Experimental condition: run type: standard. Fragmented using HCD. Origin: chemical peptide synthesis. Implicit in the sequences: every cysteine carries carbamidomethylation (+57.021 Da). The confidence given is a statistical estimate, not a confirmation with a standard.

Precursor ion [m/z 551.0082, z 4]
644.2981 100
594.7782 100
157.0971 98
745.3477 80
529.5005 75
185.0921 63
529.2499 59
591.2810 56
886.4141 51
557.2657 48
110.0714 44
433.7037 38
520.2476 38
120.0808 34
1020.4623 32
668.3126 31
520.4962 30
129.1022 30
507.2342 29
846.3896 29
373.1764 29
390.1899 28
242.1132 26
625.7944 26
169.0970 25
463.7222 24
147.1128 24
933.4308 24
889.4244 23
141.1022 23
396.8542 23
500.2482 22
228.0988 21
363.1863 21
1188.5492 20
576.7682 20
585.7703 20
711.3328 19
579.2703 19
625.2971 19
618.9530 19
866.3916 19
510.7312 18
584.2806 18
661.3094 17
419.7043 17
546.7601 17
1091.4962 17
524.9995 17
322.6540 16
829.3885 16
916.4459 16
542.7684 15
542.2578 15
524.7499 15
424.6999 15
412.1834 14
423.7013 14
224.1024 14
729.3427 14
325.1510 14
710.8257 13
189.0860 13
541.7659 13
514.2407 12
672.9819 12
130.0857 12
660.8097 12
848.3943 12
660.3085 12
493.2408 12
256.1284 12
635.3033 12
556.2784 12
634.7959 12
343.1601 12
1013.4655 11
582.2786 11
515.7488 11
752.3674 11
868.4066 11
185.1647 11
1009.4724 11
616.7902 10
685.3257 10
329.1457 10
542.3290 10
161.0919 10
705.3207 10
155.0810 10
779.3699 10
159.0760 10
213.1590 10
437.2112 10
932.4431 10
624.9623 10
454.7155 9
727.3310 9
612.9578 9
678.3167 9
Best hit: SPGSTPTTHFPASSTTSGHSEK
Confidence: very high
Runners-up: none close
Chemical formula: C92H141N27O36; Theoretical neutral mass: 2200.0033 Da; Mass error: +0.2 ppm; Share of listed intensity explained: 76%; Bonds covered: 18 of 21; Order taken from the database: P6-T8, S20-E21
Identified fragments: 147.11 y1, 363.19 y3, 500.25 y4, 557.27 y5, 644.30 y6, 322.65 y6(2+), 745.35 y7, 373.18 y7(2+), 846.39 y8, 423.70 y8(2+), 933.43 y9, 1020.46 y10, 510.73 y10(2+), 1091.50 y11, 1188.55 y12, 594.78 y12(2+), 396.85 y12(3+), 668.31 y13(2+), 886.41 y17(2+), 624.96 y18(3+), 672.98 y20(3+), 705.32 y21(3+), 529.25 y21(4+), 185.09 b2, 242.11 b3, 329.15 b4, 729.34 b8, 866.39 b9, 433.70 b9(2+), 1013.47 b10, 507.23 b10(2+), 591.28 b12(2+), 634.80 b13(2+), 678.32 b14(2+), 779.37 b16(2+), 129.10 y1-18, 130.09 y1-17, 727.33 y7-18, 585.77 y12-18(2+), 829.39 y16-17(2+), 224.10 b3-18, 412.18 b5-18, 711.33 b8-18, 848.39 b9-18, 424.70 b9-18(2+), 582.28 b12-18(2+), 625.79 b13-18(2+), 157.10 a2, 546.76 precursor-17(4+), 141.10 int PA-28, 155.08 int PG, 159.08 int AS, 161.09 int ST-28, 169.10 int PA, 189.09 int ST, 256.13 int PAS, 343.16 int PGST, 437.21 int PTTH, 584.28 int PTTHF, 110.07 H immonium, 120.08 F immonium, 529.50 y21(4+) isotope, 625.30 y18(3+) isotope, 635.30 b13(2+) isotope